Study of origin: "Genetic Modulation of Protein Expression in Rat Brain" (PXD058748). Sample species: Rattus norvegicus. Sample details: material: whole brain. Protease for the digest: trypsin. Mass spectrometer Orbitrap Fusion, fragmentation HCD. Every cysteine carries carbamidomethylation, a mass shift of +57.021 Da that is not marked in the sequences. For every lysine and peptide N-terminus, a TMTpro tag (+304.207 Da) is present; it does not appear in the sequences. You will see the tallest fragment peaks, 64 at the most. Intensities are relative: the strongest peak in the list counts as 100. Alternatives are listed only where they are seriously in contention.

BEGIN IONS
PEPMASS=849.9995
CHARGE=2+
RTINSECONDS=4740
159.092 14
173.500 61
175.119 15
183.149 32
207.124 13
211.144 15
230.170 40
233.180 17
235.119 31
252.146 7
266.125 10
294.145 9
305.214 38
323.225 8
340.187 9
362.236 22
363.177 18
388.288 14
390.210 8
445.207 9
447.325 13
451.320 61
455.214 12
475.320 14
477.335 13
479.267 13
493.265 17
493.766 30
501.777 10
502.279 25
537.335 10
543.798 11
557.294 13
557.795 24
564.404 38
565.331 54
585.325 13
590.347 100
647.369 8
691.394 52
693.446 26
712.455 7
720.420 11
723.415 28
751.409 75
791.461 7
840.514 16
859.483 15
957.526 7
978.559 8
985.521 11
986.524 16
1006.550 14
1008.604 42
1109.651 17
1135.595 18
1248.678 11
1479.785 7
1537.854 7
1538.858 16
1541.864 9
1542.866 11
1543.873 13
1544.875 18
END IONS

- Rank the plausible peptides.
  GLDTPAFELK [firm]

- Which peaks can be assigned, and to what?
  305.214 -> whole tag | 362.236 -> b1 | 445.207 -> PAFE internal | 447.325 -> a2 | 451.320 -> y1 | 475.320 -> b2 | 564.404 -> y2 | 590.347 -> b3 | 691.394 -> b4 | 693.446 -> y3 | 840.514 -> y4 | 859.483 -> b6 | 978.559 -> a7 | 1006.550 -> b7 | 1008.604 -> y6 | 1109.651 -> y7 | 1135.595 -> b8 | 1248.678 -> b9

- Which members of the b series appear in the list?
  b1, b2, b3, b4, b6, b7, b8 and b9.

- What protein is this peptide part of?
  histidine--tRNA ligase (Hars2, F1M9C9), residues 93 to 102; it is shared, with other genes numbering 2.